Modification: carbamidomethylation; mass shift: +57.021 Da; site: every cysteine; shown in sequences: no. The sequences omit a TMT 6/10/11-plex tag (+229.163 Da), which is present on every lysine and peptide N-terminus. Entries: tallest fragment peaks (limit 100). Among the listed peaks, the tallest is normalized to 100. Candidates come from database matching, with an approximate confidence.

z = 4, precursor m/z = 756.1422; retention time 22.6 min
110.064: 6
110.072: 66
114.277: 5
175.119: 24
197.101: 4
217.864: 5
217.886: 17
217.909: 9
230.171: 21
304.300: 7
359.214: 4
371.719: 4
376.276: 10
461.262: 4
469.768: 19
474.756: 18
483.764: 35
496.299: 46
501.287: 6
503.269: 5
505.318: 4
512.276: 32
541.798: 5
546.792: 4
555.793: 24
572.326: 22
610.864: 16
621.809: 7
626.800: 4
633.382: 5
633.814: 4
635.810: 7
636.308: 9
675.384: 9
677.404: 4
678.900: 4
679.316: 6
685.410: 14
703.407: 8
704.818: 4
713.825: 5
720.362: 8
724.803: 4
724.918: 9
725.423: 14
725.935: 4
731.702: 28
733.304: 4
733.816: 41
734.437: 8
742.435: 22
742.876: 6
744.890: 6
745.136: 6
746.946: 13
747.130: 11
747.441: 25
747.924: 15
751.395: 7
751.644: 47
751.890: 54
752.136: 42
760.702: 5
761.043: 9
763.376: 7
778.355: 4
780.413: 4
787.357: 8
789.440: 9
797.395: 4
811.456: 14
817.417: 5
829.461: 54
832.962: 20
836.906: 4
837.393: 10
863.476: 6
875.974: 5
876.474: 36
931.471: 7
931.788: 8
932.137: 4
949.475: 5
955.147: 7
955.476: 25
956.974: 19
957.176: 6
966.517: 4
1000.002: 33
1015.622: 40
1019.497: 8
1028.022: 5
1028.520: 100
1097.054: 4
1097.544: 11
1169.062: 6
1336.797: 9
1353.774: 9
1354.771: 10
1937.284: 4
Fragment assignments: y1 +K at 376.276, y2 +E at 505.318, y3 +Q at 633.382, y4 +T at 734.437, y5 +E at 863.476, y6(2+) +K at 610.864, y7(2+) +E at 675.384, y8(2+) +V at 724.918, y9(2+) +E at 789.440, y10(2+) +S at 832.962, y11(2+) +S at 876.474, y13(2+) +SC at 1000.002, y14(2+) +G at 1028.520, y15(2+) +H at 1097.054, y15(3+) at 731.702, y16(3+) +S at 760.702, y17(2+) +G at 1169.062, y18(3+) +L at 817.417, b1 +E at 359.214, b3 +AA at 501.287, b4 +A at 572.326, b5 +L at 685.410, b6 +G at 742.435, b7 +S at 829.461, b8 +H at 966.517, b8(2+) at 483.764, b9(2+) +G at 512.276, b10(2+) +S at 555.793, b11(2+) +C at 635.810, b12(2+) +S at 679.316, b14(2+) +SE at 787.357, b15(2+) +V at 836.906, b17(3+) +EK at 720.362, b18(3+) +E at 763.376, y14-H2O(2+) at 1019.497, b7-H2O at 811.456, b8-H2O(2+) at 474.756, b9-H2O(2+) at 503.269, b10-H2O(2+) at 546.792, b11-H2O(2+) at 626.800, b13-H2O(2+) at 713.825, b14-H2O(2+) at 778.355, parent-H2O(4+) at 751.644, parent-NH3(4+) at 751.890, Imm-H at 110.072, cleaved tag at 230.171, b11(2+) M+1 at 636.308, y8(2+) M+1 at 725.423, parent-NH3(4+) M+1 at 752.136, y16(3+) M+1 at 761.043
Assignment: EAAALGSHGSCSSEVEKETQEK
Estimated probability: 99%
Mods: only the fixed ones
Elemental formula: C117[13C]12H212N31[15N]3O46S
Theoretical neutral mass: 3020.5329 Da
Cleavages seen: 20 of 21
Protein: V-type proton ATPase subunit G (Atp6v1g1, B2GUV5)
Residues: 59-80
Order not shown by the fragments: none

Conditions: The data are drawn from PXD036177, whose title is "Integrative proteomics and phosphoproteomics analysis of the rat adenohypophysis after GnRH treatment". The sample comes from Rattus norvegicus. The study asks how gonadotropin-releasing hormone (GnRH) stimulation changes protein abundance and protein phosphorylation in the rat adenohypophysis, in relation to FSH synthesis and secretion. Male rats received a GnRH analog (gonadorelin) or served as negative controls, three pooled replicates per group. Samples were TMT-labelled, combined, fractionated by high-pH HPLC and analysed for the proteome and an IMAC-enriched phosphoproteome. Recorded for this sample: material: adenohypophysis; multiplexed conditions: negative control and GnRH (gonadorelin) treated. Digestion protease: trypsin. Instrument = Q Exactive HF; fragmentation = HCD.